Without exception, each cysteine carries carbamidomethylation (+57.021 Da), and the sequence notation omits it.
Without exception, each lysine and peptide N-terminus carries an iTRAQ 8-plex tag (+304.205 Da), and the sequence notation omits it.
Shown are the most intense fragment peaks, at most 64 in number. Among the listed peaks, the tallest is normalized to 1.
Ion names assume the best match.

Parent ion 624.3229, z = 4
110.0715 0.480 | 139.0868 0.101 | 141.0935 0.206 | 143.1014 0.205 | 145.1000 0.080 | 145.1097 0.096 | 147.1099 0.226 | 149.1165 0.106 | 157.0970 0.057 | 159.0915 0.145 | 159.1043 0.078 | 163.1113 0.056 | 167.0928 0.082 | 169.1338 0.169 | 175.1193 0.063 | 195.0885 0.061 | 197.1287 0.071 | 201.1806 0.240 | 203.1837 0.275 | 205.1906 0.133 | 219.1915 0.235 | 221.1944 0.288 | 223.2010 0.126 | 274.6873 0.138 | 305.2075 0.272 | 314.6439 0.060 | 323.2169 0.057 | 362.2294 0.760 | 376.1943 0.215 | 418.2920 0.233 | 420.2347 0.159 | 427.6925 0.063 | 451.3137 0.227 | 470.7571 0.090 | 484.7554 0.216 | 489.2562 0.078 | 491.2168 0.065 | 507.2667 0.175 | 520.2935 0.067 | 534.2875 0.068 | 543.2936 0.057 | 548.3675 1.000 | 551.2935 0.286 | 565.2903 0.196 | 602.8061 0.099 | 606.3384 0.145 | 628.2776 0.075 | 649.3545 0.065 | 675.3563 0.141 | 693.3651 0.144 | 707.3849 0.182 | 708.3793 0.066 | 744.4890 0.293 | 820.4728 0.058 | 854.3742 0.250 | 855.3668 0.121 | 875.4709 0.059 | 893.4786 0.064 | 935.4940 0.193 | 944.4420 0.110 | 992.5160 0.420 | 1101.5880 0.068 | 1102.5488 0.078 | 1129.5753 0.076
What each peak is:
175.1193: y1 +R
376.1943: y4 +GGS
491.2168: y5 +D
628.2776: y6 +H
314.6439: y6^2+
854.3742: y8 +PE
427.6925: y8^2+
420.2347: b1 +N[Deamidated]
507.2667: b2 +S
606.3384: b3 +V
693.3651: b4 +S
893.4786: b6 +LS
489.2562: b2-H2O
675.3563: b4-H2O
875.4709: b6-H2O
110.0715: immonium H
159.0915: immonium W
Proposed peptide: N[Deamidated]SVSLSWEKPEHDGGSR (99%)
Precursor mass error: -3.4 ppm
Intensity explained: 22%
Backbone bonds with an ion: 10 of 16
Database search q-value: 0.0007

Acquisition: Sampled organism(s): Sus scrofa domesticus. Experimental condition: run type: fraction series; strain: Duroc x Landrace x Large White crossbred; material: longissimus dorsi skeletal muscle; multiplexed diets: control (1.31% lysine), lysine deficiency (0.83% lysine), lysine rescue, pooled reference; fraction: 10. The sample was digested using trypsin. MS instrument: Orbitrap Fusion | fragmentation: HCD.